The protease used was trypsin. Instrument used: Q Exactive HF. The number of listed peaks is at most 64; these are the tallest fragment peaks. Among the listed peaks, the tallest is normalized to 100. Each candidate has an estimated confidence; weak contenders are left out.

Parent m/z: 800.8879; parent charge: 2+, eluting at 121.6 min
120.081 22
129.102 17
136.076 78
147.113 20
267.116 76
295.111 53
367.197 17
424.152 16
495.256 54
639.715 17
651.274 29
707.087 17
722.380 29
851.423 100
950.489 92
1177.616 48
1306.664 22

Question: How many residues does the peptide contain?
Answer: It contains 13 residues.

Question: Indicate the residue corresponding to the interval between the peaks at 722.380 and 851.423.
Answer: Taking the difference yields 129.043, in agreement with glutamate (E), residue mass 129.043.

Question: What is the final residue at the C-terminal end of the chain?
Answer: Lysine, i.e. K.

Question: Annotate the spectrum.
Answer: y1 = 147.113 | y3 = 367.197 | y4 = 495.256 | y6 = 722.380 | y7 = 851.423 | y8 = 950.489 | y10 = 1177.616 | y11 = 1306.664 | b2 = 295.111 | b3 = 424.152 | b5 = 651.274 | y1-H2O = 129.102 | a2 = 267.116 | immonium F = 120.081 | immonium Y = 136.076

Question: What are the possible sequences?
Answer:
  M[Oxidation]FENLVENIQGYK: 99%